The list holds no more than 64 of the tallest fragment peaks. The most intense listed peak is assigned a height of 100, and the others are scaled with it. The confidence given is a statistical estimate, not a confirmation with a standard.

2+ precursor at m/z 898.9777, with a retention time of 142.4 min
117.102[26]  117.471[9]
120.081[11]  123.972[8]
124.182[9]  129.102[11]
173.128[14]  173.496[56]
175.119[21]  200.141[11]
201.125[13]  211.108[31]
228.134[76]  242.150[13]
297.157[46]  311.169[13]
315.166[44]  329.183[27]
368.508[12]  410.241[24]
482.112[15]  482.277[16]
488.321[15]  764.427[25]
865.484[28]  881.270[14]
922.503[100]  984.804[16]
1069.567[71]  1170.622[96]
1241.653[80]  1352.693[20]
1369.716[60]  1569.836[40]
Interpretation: VQSLQATFGTFESILR (near certain, 99%)
Modifications: none
Error: -3.3 ppm
Matched intensity: 81%
Bond coverage: 11 of 15
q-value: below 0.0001
Organism: Homo sapiens
Residues whose order the peaks leave open: V1-Q2, F11-E12, S13-L15
What each peak is:
922.503  y8
1170.622  y10
1241.653  y11
228.134  b2
1069.567  y9
1369.716  y12
297.157  b3-H2O
315.166  b3
1569.836  y14
211.108  b2-NH3
865.484  y7
329.183  internal-QSL
764.427  y6
410.241  b4-H2O
175.119  y1
1352.693  y12-NH3
488.321  y4
173.128  internal-SL-CO
201.125  internal-SL
242.150  internal-LQ
200.141  a2
120.081  immonium F

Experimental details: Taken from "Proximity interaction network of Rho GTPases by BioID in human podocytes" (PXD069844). Sample organism: Homo sapiens. Conditions of this sample: material: immortalized podocytes, streptavidin pulldown. Digestion protease: trypsin. Run on Orbitrap Fusion.